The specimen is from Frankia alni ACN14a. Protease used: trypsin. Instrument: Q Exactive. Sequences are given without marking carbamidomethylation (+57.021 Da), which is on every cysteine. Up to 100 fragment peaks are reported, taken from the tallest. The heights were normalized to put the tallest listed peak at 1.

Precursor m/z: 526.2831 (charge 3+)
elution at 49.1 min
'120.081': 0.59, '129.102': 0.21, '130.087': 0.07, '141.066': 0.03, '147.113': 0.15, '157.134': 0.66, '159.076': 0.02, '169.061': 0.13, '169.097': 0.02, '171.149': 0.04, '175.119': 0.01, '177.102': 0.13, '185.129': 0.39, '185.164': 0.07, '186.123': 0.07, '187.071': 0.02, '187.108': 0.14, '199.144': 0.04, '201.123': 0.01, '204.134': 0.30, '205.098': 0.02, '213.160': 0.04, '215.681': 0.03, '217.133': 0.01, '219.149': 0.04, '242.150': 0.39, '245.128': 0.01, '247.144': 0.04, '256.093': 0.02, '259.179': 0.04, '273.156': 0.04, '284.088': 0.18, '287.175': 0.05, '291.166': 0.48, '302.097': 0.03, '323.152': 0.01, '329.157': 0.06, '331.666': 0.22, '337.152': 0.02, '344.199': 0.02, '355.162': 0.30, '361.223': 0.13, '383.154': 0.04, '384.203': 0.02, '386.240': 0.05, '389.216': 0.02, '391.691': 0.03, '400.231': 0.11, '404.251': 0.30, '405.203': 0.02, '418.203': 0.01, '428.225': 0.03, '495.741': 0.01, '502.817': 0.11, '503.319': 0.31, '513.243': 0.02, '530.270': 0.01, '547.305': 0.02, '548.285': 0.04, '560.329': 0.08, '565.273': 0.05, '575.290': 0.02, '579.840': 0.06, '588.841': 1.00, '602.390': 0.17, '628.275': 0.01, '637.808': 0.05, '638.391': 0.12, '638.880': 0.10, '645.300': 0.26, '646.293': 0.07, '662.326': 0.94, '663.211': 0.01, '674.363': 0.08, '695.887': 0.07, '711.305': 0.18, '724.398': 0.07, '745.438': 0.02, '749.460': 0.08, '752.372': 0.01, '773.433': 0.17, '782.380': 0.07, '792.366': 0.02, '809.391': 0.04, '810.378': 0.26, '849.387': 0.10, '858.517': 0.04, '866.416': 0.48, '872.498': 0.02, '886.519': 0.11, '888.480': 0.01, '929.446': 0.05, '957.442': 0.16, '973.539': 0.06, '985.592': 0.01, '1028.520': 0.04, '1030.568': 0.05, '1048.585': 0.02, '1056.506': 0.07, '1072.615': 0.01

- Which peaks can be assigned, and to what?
  147.113  y1
204.134  y2
291.166  y3
404.251  y4
503.319  y5
602.390  y6
749.460  y7
502.817  y9++
560.329  y10++
588.841  y11++
695.887  y13++
724.398  y14++
187.071  b2
302.097  b3
129.102  y1-H2O
130.087  y1-NH3
186.123  y2-H2O
187.108  y2-NH3
273.156  y3-H2O
386.240  y4-H2O
579.840  y11-H2O++
169.061  b2-H2O
284.088  b3-H2O
383.154  b4-H2O
711.305  b7-H2O
810.378  b8-H2O
957.442  b9-H2O
1056.506  b10-H2O
159.076  a2
171.149  internal VV-CO
185.164  internal VL-CO
199.144  internal VV
201.123  internal LS
213.160  internal VL
219.149  internal VF-CO
247.144  internal VF
329.157  internal GDR
428.225  internal VGDR
120.081  imm. F

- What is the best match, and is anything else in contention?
  EGDVGDRVFVVLSGK [99%]
Looks chimeric with: ALGFPFREN (2+, m/z 525.77): b2 185.129, b3 242.150, b4 389.216, y3 418.203, y4 565.273, y5 662.326, y6 809.391, y7 866.416